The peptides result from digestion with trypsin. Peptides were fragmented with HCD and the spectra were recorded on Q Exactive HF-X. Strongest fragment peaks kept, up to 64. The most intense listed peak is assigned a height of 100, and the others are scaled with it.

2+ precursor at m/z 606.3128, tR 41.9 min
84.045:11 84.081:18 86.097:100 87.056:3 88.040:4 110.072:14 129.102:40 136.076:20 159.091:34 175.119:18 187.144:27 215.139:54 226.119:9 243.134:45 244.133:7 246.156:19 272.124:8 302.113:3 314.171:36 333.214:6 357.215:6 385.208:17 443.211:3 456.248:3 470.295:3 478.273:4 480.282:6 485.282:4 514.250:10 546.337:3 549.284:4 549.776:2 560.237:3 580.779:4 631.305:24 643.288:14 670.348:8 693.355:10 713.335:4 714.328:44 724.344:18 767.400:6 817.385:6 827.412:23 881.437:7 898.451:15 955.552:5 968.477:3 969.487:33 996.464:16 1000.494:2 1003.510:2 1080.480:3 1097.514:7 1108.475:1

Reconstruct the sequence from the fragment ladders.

Precursor m/z = 606.3128, charge = 2+, neutral mass = 1210.611 Da.

The y series is read from the C-terminus and starts from water plus a proton (19.018):
y? 443.211: +424.193 = residues left unassigned
y? 514.250: +71.039 = A
y? 643.288: +129.038 = E
y? 714.328: +71.040 = A
y? 827.412: +113.084 = L/I
y? 969.487: +142.075 = tentatively A + A
Gap between the last y ion and the whole peptide (MH+): 242.13 = possibly E + L/I, or K + N (order not shown)

b series, N-terminal end first, starting from the mass of a proton (1.007):
b2 243.134: +242.127 = possibly E + L/I, or K + N (order not shown)
b3 314.171: +71.037 = A
b4 385.208: +71.037 = A
b? 898.451: +513.243 = residues left unassigned
Remaining mass between the last b ion and MH+ - H2O: 295.16 = residues left unassigned

Between the cleavages of b 898.451 and y 443.211, by the precursor mass: 129.04 = E

That gives {242.127}AALAEAE{295.16}; these steps do not settle the rest. Any L could be I.

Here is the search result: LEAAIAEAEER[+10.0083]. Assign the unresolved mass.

LE weighs 242.127, for the gap of 242.127.
ER[+10.0083] weighs 295.152, for the gap of 295.16.
Total: 1210.607 Da calculated, 1210.611 Da from the precursor.

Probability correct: 99%
Ion assignments: {"immonium L/I": 86.097, "a2": 215.139, "b2": 243.134, "y6": 714.328, "b3": 314.171, "y9": 969.487, "y7": 827.412, "b4": 385.208, "b9": 898.451, "y5": 643.288, "immonium E-H2O": 84.045, "y4": 514.250, "internal-EAA": 272.124, "b5-H2O": 480.282, "a4": 357.215, "y3": 443.211}